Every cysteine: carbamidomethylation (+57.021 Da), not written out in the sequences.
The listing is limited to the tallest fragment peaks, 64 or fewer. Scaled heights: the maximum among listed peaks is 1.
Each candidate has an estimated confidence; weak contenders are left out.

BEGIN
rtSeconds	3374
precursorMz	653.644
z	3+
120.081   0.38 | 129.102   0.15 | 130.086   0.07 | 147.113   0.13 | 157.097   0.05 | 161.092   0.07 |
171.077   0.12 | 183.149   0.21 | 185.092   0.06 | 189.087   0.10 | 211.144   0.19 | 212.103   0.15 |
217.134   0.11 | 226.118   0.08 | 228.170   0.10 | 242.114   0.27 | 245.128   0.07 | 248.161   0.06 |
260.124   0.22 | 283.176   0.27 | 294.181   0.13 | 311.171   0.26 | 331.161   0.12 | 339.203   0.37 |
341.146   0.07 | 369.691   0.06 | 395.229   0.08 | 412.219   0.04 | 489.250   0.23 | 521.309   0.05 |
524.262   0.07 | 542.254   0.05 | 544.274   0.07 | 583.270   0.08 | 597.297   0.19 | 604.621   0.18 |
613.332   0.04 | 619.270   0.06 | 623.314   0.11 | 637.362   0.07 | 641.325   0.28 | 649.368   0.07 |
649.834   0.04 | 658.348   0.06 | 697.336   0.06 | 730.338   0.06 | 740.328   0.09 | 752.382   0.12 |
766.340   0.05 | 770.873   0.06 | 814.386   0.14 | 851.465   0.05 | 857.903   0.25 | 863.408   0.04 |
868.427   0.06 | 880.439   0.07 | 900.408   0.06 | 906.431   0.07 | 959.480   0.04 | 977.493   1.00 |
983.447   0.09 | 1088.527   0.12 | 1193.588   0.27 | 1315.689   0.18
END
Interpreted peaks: 147.113 -> y1, 294.181 -> y2, 740.328 -> y6, 868.427 -> y7, 983.447 -> y8, 1193.588 -> y10, 597.297 -> y10 2+, 697.336 -> y12 2+, 770.873 -> y13 2+, 814.386 -> y14 2+, 857.903 -> y15 2+, 906.431 -> y16 2+, 604.621 -> y16 3+, 245.128 -> b2, 766.340 -> b7, 129.102 -> y1-H2O, 130.086 -> y1-NH3, 217.134 -> a2, 619.270 -> int PSSFAE, 120.081 -> imm(F)
Ranked matches:
1. FPSSFAEPLDKGEMEFK | 99%
Calculated monoisotopic mass: 1957.9132 Da
Explained intensity: 31%
Protein's organism: Mus musculus
Order not fixed by the main ion series: A6-E7, P8-L9, G12-E15
Another precursor seems to contribute: TSAAPGGVPLQPQDLEFTK [z=3] - 189.087 -> b2, 248.161 -> y2, 260.124 -> b3, 331.161 -> b4, 395.229 -> y3, 542.254 -> b7, 641.325 -> b8, 752.382 -> y6, 851.465 -> b10, 880.439 -> y7, 977.493 -> y8, 1315.689 -> y11

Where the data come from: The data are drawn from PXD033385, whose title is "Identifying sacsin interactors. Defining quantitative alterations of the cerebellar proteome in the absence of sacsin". Organisms in this study: Homo sapiens and Mus musculus. Mouse cerebellum lysed in 8 M urea, in-solution trypsin digestion, label-free nLC-ESI-MS/MS on Orbitrap Exploris 480; sacsin immunoprecipitation eluates from differentiated SH-SY5Y cells analysed on Q Exactive HF. Experimental condition: strain: C57BL/6; material: cerebellum; genotype: Sacs knockout; extract: whole tissue lysate (8 M urea); method: Orbitrap Exploris 480. The peptides result from digestion with trypsin. Frag. method: HCD.